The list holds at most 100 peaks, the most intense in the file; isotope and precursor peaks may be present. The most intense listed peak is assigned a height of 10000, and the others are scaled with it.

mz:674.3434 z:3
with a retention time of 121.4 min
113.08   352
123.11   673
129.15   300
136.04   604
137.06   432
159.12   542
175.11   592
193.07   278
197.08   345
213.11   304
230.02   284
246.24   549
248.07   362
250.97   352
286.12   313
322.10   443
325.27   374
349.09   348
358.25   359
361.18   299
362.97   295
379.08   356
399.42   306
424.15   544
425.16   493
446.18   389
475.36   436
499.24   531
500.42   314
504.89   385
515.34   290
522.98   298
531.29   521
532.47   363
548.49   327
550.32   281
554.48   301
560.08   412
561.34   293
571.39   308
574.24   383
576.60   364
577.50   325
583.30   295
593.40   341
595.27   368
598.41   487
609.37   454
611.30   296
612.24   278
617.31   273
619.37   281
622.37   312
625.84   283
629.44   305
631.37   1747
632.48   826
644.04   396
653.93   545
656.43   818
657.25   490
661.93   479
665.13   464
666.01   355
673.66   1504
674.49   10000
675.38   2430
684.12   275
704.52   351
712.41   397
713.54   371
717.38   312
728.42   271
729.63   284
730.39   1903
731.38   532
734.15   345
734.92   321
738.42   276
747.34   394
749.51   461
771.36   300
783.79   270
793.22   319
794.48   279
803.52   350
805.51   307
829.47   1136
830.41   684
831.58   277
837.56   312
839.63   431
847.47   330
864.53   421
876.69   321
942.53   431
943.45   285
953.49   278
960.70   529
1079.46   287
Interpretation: WYTPDAMTLLVVGNVDAR [99%]
Precursor error: -0.2 ppm
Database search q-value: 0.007
Observed mass: 2020.008 Da
Peak assignments: [(175.11, "y1"), (246.24, "y2"), (361.18, "y3"), (574.24, "y5"), (631.37, "y6"), (730.39, "y7"), (829.47, "y8"), (942.53, "y9"), (1079.46, "b9"), (712.41, "y7-H2O"), (136.04, "Y immonium"), (159.12, "W immonium"), (632.48, "y6 13C"), (731.38, "y7 13C"), (830.41, "y8 13C"), (943.45, "y9 13C")]

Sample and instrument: Digestion enzyme: trypsin. MS/MS on Orbitrap Fusion, fragmentation by HCD. The fragment scans are low resolution (about ±0.5 m/z).